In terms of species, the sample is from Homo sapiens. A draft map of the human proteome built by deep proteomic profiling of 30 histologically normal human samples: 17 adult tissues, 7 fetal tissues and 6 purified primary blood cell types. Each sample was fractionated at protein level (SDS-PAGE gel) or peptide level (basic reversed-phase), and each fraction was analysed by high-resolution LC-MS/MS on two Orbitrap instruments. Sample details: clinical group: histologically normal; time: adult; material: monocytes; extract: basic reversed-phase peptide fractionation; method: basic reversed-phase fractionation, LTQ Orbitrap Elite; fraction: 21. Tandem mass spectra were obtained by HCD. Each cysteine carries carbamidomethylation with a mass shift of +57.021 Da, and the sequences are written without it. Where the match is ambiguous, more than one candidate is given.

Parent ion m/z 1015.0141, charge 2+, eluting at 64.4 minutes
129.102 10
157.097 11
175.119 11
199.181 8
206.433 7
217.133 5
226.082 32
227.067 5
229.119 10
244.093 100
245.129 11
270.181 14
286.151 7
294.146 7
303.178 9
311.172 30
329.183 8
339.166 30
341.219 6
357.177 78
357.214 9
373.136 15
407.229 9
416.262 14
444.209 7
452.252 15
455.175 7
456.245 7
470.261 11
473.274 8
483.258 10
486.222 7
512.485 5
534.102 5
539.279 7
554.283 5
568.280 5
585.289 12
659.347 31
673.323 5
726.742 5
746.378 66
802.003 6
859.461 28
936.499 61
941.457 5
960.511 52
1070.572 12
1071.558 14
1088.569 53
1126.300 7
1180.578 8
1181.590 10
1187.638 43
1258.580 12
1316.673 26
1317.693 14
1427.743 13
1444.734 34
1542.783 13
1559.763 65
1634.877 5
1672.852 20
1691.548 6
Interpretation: ENIIDQEVQTLSGGELQR (confidence 99%)
PTMs: none | Formula: C84H141N25O33 | Mass error: +0.6 ppm | Protein: ATP-binding cassette sub-family E member 1 (ABCE1, P61221) | Precursor neutral mass: 2028.014 Da
Peaks accounted for: 175.119: y1, 303.178: y2, 416.262: y3, 659.347: y6, 746.378: y7, 859.461: y8, 960.511: y9, 1088.569: y10, 1187.638: y11, 1316.673: y12, 1444.734: y13, 1559.763: y14, 1672.852: y15, 244.093: b2, 357.177: b3, 470.261: b4, 585.289: b5, 941.457: b8, 286.151: y2-NH3, 226.082: b2-H2O, 227.067: b2-NH3, 339.166: b3-H2O, 452.252: b4-H2O, 329.183: a3, 229.119: internal ID, 341.219: internal NII, 373.136: internal DQE, 456.245: internal NIID, 486.222: internal IDQE